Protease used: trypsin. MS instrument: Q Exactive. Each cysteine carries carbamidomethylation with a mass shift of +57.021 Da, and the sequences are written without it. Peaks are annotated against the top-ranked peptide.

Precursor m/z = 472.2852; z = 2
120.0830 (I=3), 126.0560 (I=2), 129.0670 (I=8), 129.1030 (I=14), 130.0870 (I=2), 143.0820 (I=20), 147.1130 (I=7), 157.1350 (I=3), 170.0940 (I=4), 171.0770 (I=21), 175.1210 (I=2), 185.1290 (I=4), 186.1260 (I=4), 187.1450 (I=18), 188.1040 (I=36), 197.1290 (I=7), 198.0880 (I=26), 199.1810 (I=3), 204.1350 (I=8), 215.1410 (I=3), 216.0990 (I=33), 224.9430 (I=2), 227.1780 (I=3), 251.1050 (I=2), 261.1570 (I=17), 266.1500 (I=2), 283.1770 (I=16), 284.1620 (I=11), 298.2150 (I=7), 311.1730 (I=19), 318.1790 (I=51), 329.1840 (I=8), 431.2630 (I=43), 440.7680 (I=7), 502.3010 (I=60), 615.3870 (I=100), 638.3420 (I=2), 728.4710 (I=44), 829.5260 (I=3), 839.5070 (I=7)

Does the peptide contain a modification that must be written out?
No, nothing to report.

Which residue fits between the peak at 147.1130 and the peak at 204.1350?
The observed gap, 57.0220, agrees with the residue mass of glycine (G), 57.0215.

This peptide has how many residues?
Peptide length = 10 residues.

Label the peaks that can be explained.
147.1130 [y1]; 204.1350 [y2]; 261.1570 [y3]; 318.1790 [y4]; 431.2630 [y5]; 502.3010 [y6]; 615.3870 [y7]; 728.4710 [y8]; 829.5260 [y9]; 216.0990 [b2]; 329.1840 [b3]; 129.1030 [y1-H2O]; 130.0870 [y1-NH3]; 186.1260 [y2-H2O]; 198.0880 [b2-H2O]; 311.1730 [b3-H2O]; 188.1040 [a2]; 157.1350 [internal-LA-CO]; 185.1290 [internal-LA]; 187.1450 [internal-TI-CO]; 197.1290 [internal-TI-H2O]; 199.1810 [internal-IL-CO]; 215.1410 [internal-TI]; 227.1780 [internal-IL]; 298.2150 [internal-ILA]

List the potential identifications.
NTILALGGGK
Match probability: 99%

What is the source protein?
Probable cytosolic oligopeptidase A (CYOP, Q949P2), residues 662 to 671 (shared; other genes: 5).

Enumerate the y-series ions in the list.
y1, y2, y3, y4, y5, y6, y7, y8 and y9.

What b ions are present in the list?
b2 and b3.

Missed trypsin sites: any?
Missed cleavages: none.